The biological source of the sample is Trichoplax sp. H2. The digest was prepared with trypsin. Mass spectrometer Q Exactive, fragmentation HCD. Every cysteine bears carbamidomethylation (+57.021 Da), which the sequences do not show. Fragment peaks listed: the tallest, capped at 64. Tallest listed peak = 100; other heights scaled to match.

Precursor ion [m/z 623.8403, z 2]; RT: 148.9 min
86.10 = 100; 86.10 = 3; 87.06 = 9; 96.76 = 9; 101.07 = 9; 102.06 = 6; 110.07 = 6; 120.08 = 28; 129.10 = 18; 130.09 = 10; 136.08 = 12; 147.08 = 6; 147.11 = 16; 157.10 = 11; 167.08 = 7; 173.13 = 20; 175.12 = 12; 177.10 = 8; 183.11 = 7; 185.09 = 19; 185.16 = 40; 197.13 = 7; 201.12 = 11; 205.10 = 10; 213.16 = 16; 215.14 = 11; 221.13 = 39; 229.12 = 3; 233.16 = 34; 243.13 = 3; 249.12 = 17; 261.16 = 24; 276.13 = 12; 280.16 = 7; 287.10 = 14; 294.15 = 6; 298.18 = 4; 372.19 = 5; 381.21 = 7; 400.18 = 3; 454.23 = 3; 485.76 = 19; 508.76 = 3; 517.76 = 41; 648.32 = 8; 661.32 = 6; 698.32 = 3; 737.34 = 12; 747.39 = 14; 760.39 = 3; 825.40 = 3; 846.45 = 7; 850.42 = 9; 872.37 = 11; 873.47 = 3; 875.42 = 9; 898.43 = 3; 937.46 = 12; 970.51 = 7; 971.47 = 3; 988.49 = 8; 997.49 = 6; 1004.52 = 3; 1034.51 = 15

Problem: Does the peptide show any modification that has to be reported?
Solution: Yes, it bears oxidation on M10.

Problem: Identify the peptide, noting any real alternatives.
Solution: VLPSITNEVM(+15.99)K
Chance of being right: 99%

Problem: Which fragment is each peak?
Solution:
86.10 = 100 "immonium L/I"; 86.10 = 3 "unassigned"; 87.06 = 9 "immonium N"; 96.76 = 9 "unassigned"; 101.07 = 9 "unassigned"; 102.06 = 6 "immonium E"; 110.07 = 6 "unassigned"; 120.08 = 28 "unassigned"; 129.10 = 18 "y1-H2O"; 130.09 = 10 "y1-NH3"; 136.08 = 12 "unassigned"; 147.08 = 6 "unassigned"; 147.11 = 16 "y1"; 157.10 = 11 "unassigned"; 167.08 = 7 "unassigned"; 173.13 = 20 "unassigned"; 175.12 = 12 "unassigned"; 177.10 = 8 "unassigned"; 183.11 = 7 "unassigned"; 185.09 = 19 "unassigned"; 185.16 = 40 "a2"; 197.13 = 7 "unassigned"; 201.12 = 11 "unassigned"; 205.10 = 10 "unassigned"; 213.16 = 16 "b2"; 215.14 = 11 "unassigned"; 221.13 = 39 "unassigned"; 229.12 = 3 "unassigned"; 233.16 = 34 "unassigned"; 243.13 = 3 "unassigned"; 249.12 = 17 "unassigned"; 261.16 = 24 "unassigned"; 276.13 = 12 "unassigned"; 280.16 = 7 "internal LPS-H2O"; 287.10 = 14 "unassigned"; 294.15 = 6 "y2"; 298.18 = 4 "internal LPS"; 372.19 = 5 "unassigned"; 381.21 = 7 "unassigned"; 400.18 = 3 "unassigned"; 454.23 = 3 "unassigned"; 485.76 = 19 "y9-CH4SO++"; 508.76 = 3 "y9-H2O++"; 517.76 = 41 "y9++"; 648.32 = 8 "unassigned"; 661.32 = 6 "unassigned"; 698.32 = 3 "unassigned"; 737.34 = 12 "y6"; 747.39 = 14 "unassigned"; 760.39 = 3 "unassigned"; 825.40 = 3 "unassigned"; 846.45 = 7 "unassigned"; 850.42 = 9 "y7"; 872.37 = 11 "unassigned"; 873.47 = 3 "y8-CH4SO"; 875.42 = 9 "unassigned"; 898.43 = 3 "unassigned"; 937.46 = 12 "y8"; 970.51 = 7 "unassigned"; 971.47 = 3 "unassigned"; 988.49 = 8 "unassigned"; 997.49 = 6 "unassigned"; 1004.52 = 3 "unassigned"; 1034.51 = 15 "y9"

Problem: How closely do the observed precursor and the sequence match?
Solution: Calculated m/z: 623.8392; error: +1.7 ppm.

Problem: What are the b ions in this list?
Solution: b2.

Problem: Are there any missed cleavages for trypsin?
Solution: No, none.